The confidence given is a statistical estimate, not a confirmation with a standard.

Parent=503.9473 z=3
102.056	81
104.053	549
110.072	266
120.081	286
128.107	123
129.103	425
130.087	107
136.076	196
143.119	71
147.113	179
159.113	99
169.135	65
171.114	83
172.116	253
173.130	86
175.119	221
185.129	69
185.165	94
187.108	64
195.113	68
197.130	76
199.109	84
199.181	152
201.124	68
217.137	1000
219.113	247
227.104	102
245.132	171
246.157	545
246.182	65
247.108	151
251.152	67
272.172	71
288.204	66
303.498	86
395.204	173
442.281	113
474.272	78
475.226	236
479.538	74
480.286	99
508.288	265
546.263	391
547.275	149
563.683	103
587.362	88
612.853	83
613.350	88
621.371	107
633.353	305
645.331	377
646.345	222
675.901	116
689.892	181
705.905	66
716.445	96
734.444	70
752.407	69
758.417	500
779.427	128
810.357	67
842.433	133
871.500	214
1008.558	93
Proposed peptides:
#1 MLTGVHIIVAGGDAR, 99%
Chemical formula: C65H112N20O19S | Monoisotopic mass: 1508.8133 Da | Error: +4.5 ppm | Cleavages seen: 10 of 14 | Source protein: Dipicolinate synthase subunit DpsA (dpsA, A0ABT6TH50) | Neutral mass: 1508.820 Da | Order taken from the database: T3-V5, G11-D13
Assigned peaks:
104.053,imm M
110.072,imm H
143.119,int. VA-28
171.114,int. VA
175.119,y1
217.137,a2
245.132,b2
246.157,y2
251.152,int. HI
395.204,int. TGVH
475.226,y5
546.263,y6
633.353,y13^2
645.331,y7
689.892,y14^2
752.407,b7
758.417,y8
871.500,y9
1008.558,y10

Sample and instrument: Sample origin: Cohnella sp. Conditions of this sample: strain: 56 VKM B-36720; genome: JAZDQE000000000; material: culture supernatant (secretome); extract: in-gel tryptic digest. Peptides were generated by digestion with trypsin. Tandem mass spectra were obtained on Q Exactive HF by means of HCD fragmentation.